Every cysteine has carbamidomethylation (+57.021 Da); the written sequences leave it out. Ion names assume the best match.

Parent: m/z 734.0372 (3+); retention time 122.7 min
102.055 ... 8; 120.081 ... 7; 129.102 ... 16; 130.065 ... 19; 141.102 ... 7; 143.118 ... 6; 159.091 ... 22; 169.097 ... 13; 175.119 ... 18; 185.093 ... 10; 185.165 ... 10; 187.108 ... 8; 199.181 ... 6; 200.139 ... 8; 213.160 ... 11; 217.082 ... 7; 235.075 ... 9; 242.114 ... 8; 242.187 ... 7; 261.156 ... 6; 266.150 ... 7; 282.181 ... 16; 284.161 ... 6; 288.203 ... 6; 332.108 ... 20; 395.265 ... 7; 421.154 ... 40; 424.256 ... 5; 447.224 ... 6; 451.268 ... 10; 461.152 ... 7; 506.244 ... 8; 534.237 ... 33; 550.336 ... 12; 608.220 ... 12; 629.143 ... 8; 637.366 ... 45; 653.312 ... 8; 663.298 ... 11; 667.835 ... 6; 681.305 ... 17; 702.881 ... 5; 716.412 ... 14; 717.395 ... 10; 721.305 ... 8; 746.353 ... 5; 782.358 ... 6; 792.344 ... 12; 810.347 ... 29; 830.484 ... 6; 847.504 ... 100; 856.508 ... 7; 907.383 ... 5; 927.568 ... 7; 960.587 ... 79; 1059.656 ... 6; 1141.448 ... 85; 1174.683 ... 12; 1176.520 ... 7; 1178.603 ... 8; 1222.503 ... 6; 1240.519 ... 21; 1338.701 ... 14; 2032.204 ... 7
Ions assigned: 175.119 = y1 +R, 288.203 = y2 +L, 451.268 = y3 +Y, 550.336 = y4 +V, 637.366 = y5 +S, 847.504 = y7 +LP, 424.256 = y7 2+, 960.587 = y8 +L, 1059.656 = y9 +V, 1174.683 = y10 +D, 235.075 = b2 +M[+15.9949]S, 421.154 = b3 +W, 534.237 = b4 +L, 681.305 = b5 +F, 810.347 = b6 +E, 1141.448 = b9 +SED, 1240.519 = b10 +V, 716.412 = y6-H2O, 717.395 = y6-NH3, 830.484 = y7-NH3, 663.298 = b5-H2O, 746.353 = b6-CH4SO, 792.344 = b6-H2O, 1176.520 = b10-CH4SO, 1222.503 = b10-H2O, 506.244 = a4, 653.312 = a5, 782.358 = a6, 169.097 = int SV-H2O, 185.093 = int PS, 185.165 = int VL-CO, 187.108 = int SV, 213.160 = int VL, 217.082 = int ES, 266.150 = int PSV-H2O, 284.161 = int PSV, 332.108 = int SED, 447.224 = int PSVY, 461.152 = int ESED, 102.055 = imm. E, 120.081 = imm. F, 159.091 = imm. W
Leading candidate: M[+15.9949]SWLFESEDVLLPSVYLR 0.99
PTMs: oxidation on M1
Chemical formula: C102H154N22O30S
Precursor error: -1.1 ppm
Backbone bonds with an ion: 14 of 17
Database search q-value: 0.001
Observed mass: 2199.090 Da
Residues whose order the peaks leave open: M1-S2, S7-E8, L12-P13

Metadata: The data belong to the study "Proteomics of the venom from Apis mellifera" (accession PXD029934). The sample was sourced from Apis mellifera. Sample conditions: material: crude venom. The peptides come from proteins digested with trypsin. Analysis was carried out on Q Exactive HF-X.